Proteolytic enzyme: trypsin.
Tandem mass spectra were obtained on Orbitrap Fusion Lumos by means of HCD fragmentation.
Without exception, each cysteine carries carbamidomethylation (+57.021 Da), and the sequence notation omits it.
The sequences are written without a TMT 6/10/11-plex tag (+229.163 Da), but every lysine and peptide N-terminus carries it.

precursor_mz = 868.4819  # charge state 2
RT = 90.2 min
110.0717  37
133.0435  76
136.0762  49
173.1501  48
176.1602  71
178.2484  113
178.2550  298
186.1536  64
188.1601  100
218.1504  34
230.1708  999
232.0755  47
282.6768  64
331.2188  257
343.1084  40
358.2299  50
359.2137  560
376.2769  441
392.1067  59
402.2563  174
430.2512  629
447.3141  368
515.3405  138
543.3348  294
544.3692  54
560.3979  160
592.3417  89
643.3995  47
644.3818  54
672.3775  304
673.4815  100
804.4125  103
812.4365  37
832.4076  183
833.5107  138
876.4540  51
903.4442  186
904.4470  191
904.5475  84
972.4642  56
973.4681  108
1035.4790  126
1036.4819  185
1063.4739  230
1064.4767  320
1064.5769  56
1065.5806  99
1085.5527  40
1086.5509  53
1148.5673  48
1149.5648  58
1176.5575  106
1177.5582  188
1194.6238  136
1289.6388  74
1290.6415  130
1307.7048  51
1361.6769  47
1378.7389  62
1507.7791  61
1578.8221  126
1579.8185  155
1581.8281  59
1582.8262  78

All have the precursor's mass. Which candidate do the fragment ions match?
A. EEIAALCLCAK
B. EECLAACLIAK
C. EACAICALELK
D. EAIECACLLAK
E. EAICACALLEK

D, which is EAIECACLLAK.

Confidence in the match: confident, 99%
Annotated peaks:
- y1, 376.2769
- y2, 447.3141
- y3, 560.3979
- y4, 673.4815
- y5, 833.5107
- y6, 904.5475
- y7, 1064.5769
- b1, 359.2137
- b2, 430.2512
- b3, 543.3348
- b4, 672.3775
- b5, 832.4076
- b6, 903.4442
- b7, 1063.4739
- b8, 1176.5575
- b9, 1289.6388
- a1, 331.2188
- a2, 402.2563
- a3, 515.3405
- a4, 644.3818
- a5, 804.4125
- a7, 1035.4790
- a8, 1148.5673
- internal CA, 232.0755
- internal CAC, 392.1067
- imm. C(cam), 133.0435
- intact tag, 230.1708
- b6 isotope, 904.4470
- a8 isotope, 1149.5648